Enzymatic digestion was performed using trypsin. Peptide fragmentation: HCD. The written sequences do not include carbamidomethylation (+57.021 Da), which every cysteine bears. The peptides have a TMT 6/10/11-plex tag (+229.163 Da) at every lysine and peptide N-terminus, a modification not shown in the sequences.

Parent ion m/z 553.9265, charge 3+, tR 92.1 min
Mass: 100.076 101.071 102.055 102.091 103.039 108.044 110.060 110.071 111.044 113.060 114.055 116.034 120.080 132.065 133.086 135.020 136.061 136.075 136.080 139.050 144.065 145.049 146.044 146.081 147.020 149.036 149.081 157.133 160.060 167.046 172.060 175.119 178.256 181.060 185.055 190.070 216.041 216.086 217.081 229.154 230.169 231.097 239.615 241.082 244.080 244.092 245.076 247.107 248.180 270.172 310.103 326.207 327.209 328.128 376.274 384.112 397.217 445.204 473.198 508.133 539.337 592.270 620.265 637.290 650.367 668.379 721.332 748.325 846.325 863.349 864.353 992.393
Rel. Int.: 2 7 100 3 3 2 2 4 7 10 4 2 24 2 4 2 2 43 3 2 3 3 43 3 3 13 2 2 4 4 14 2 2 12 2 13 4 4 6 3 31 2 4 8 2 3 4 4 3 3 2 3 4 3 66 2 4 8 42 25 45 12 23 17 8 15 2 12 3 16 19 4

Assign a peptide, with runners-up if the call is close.
#1 Y[+79.9663]FQDEEYK (99%)

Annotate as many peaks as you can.
101.071 immonium Q, 102.055 immonium E, 120.080 immonium F, 136.075 immonium Y, 216.041 immonium Y(ph), 217.081 internal-DE-28, 230.169 tag ion, 244.092 internal-QD, 245.076 internal-DE, 270.172 y_2(2+), 376.274 y_1, 445.204 a_1, 473.198 b_1, 539.337 y_2, 592.270 a_2, 620.265 b_2, 650.367 y_3-18, 668.379 y_3, 748.325 b_3, 846.325 b_4-17, 863.349 b_4, 992.393 b_5

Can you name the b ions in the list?
b1, b2, b3, b4 and b5.

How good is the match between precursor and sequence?
-3.5 ppm, based on a calculated m/z of 553.9284.

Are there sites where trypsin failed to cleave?
None were missed.

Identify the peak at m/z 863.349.
The ion b_4 gives the peak at m/z 863.349; it corresponds to the first 4 residues (YFQD), charge 1+.